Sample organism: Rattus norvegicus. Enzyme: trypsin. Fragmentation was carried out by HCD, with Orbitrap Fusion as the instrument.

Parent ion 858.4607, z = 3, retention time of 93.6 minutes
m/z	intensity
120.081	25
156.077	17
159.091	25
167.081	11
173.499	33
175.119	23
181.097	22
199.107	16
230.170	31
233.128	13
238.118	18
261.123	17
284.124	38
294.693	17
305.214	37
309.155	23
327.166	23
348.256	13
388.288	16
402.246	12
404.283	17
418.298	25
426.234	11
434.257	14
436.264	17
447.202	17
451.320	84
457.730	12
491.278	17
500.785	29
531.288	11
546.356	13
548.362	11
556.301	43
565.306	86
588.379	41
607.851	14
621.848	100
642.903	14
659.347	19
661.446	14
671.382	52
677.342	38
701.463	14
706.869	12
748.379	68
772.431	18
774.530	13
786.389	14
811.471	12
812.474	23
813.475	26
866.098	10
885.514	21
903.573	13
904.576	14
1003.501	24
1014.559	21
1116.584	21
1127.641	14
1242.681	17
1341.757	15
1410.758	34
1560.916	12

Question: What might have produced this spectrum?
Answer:
  (tmtpro)-ADGEAPSALPYWYFLHK(tmtpro) (near certain, 99%)

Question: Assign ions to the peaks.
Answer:
| m/z | ion |
|---|---|
| 120.081 | immonium F |
| 159.091 | immonium W |
| 294.693 | y2++ |
| 305.214 | cleaved tag |
| 327.166 | APSA internal |
| 348.256 | a1 |
| 447.202 | PYW internal |
| 451.320 | y1 |
| 491.278 | b2 |
| 588.379 | y2 |
| 677.342 | b4 |
| 701.463 | y3 |
| 748.379 | b5 |
| 1003.501 | b8 |
| 1116.584 | b9 |

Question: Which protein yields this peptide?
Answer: Isoform 2 of Elongation factor 1-delta (Eef1d, Q68FR9-2), residues 298 to 314 (other genes whose proteins hold it: 2).